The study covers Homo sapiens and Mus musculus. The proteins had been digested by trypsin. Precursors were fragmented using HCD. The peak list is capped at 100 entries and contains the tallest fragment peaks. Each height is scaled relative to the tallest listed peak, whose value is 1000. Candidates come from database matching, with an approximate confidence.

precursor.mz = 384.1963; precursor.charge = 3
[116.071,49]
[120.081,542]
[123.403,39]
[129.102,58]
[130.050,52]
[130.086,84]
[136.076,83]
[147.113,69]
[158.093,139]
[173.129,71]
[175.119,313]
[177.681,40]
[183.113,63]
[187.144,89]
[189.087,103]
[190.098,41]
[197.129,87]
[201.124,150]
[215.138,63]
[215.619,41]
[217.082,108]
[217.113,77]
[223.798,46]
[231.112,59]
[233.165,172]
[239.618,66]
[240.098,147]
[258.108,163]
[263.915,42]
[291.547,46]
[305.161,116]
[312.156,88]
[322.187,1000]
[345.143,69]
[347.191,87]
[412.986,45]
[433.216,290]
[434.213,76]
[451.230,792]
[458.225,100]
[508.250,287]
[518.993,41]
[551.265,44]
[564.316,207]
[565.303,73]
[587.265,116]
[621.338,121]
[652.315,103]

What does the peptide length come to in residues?
Its length is 9 residues.

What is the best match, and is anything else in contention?
1. LSEQELEFR 0.99

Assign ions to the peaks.
ion	m/z
y2	322.187
y3	451.230
immonium F	120.081
y1	175.119
y3-H2O	433.216
y4	564.316
int(EQ)	258.108
b2	201.124
int(EQ-H2O)	240.098
y1-NH3	158.093
y2-NH3	305.161
b5	587.265
int(SE)	217.082
int(SE-CO)	189.087
b4	458.225
b3-H2O	312.156
y3-H2O++	217.113
a2	173.129
int(SEQ)	345.143
b2-H2O	183.113

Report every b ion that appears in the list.
b2, b4 and b5.